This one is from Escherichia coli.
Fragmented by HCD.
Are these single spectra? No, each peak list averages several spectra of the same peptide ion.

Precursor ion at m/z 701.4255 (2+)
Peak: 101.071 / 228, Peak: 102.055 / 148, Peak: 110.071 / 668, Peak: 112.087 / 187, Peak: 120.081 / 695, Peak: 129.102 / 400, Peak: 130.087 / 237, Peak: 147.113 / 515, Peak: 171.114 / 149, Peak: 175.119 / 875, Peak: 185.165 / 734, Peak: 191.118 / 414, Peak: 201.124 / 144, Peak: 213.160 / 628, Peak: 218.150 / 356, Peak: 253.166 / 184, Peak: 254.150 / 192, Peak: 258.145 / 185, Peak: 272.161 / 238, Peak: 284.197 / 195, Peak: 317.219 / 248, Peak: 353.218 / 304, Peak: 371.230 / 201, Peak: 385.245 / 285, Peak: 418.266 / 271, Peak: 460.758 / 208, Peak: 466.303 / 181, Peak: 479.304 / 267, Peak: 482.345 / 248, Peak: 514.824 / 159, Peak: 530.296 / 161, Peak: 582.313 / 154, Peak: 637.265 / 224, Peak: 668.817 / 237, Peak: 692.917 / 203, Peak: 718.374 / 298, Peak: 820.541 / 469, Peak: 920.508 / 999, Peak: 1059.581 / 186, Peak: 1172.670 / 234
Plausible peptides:
* IVIRPLQHAAQR 0.99
Modifications: none
Matched intensity: 51%
Cleavages seen: 6 of 11
Source protein: Methyl-accepting chemotaxis protein III (trg, P05704)
Taxon: Escherichia coli
Stretches of unproven order: I1-V2, I3-R4, P5-Q7, A10-Q11
Ions assigned: y8 at 920.508 | y1 at 175.119 | a2 at 185.165 | imm H at 110.071 | b2 at 213.160 | b7 at 820.541 | b8^2 at 479.304 | b4 at 482.345 | y10-NH3 at 1172.670 | imm Q at 101.071 | y8^2 at 460.758 | precursor-NH3^2 at 692.917 | imm R-NH3 at 112.087 | y9-NH3 at 1059.581 | y9-NH3^2 at 530.296 | b9^2 at 514.824 | y5 at 582.313